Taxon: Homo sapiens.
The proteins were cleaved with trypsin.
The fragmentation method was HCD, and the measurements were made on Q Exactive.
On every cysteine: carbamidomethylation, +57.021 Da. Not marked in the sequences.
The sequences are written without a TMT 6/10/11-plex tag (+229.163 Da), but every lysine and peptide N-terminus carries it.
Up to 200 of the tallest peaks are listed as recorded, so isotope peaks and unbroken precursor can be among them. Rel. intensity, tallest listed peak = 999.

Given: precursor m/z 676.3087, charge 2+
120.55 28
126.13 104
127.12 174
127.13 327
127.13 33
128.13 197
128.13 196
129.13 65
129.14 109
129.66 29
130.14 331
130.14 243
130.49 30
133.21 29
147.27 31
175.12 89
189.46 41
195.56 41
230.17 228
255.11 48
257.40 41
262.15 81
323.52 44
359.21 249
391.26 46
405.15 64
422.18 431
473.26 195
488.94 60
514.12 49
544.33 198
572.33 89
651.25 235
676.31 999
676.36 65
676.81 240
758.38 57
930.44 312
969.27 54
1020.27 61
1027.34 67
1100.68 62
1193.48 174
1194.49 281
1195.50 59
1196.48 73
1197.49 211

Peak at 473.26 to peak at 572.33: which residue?
Gap of 99.07 observed, consistent with residue mass 99.07 for valine (V).

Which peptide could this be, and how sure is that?
1. ENVEGGDCSR, 99%

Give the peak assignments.
126.13 -> tag reporter, 127.12 -> tag reporter, 127.13 -> tag reporter, 127.13 -> tag reporter, 128.13 -> tag reporter, 128.13 -> tag reporter, 129.13 -> tag reporter, 129.14 -> tag reporter, 130.14 -> tag reporter, 130.14 -> tag reporter, 175.12 -> y1, 230.17 -> whole tag, 262.15 -> y2, 359.21 -> b1, 405.15 -> y3-NH3, 422.18 -> y3, 473.26 -> b2, 544.33 -> a3, 572.33 -> b3, 651.25 -> y6, 676.31 -> prec++, 676.81 -> prec++ isotope, 758.38 -> b5, 930.44 -> b7